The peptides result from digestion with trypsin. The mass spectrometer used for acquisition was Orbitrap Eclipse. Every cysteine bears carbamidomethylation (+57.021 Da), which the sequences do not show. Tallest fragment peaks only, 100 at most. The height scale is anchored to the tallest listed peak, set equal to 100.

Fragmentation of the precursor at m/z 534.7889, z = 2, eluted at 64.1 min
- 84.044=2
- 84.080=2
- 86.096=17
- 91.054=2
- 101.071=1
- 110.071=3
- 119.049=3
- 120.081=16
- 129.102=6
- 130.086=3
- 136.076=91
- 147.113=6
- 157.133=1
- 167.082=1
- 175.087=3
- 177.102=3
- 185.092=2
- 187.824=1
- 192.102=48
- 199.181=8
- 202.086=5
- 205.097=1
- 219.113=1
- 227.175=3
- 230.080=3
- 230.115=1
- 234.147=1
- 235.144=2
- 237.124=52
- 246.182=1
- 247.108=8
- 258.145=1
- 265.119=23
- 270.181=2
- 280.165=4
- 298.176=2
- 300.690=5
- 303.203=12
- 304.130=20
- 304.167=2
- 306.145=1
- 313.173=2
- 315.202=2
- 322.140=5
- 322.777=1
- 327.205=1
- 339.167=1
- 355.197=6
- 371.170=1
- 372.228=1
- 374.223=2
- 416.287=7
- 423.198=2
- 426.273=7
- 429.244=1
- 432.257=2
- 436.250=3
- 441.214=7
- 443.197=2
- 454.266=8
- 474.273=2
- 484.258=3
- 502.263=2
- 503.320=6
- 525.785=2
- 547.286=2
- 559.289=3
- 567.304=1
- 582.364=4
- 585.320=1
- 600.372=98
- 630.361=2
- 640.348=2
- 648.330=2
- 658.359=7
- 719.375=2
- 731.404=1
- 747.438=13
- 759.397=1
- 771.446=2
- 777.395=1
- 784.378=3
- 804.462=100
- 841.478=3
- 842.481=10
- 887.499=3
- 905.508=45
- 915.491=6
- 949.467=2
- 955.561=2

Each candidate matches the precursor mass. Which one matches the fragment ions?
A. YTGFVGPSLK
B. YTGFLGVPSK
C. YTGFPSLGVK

Option C, YTGFPSLGVK. b and y ions matched to peaks: 9 for A, 10 for B and 13 for C.

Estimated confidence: near certain, 99%
Fragment assignments: 84.080 (K-NH3 immonium) | 86.096 (L/I immonium) | 120.081 (F immonium) | 129.102 (y1-H2O) | 130.086 (y1-NH3) | 136.076 (Y immonium) | 147.113 (y1) | 167.082 (int PS-H2O) | 177.102 (int GF-CO) | 185.092 (int PS) | 205.097 (int GF) | 237.124 (a2) | 246.182 (y2) | 247.108 (b2-H2O) | 258.145 (int SLG) | 265.119 (b2) | 270.181 (int LGV) | 280.165 (int PSL-H2O) | 298.176 (int PSL) | 300.690 (y6++) | 303.203 (y3) | 304.130 (b3-H2O) | 306.145 (int TGF) | 322.140 (b3) | 355.197 (int PSLG) | 374.223 (y7++) | 416.287 (y4) | 454.266 (int PSLGV) | 503.320 (y5) | 525.785 (precursor-H2O++) | 582.364 (y6-H2O) | 600.372 (y6) | 747.438 (y7) | 804.462 (y8) | 887.499 (y9-H2O) | 905.508 (y9)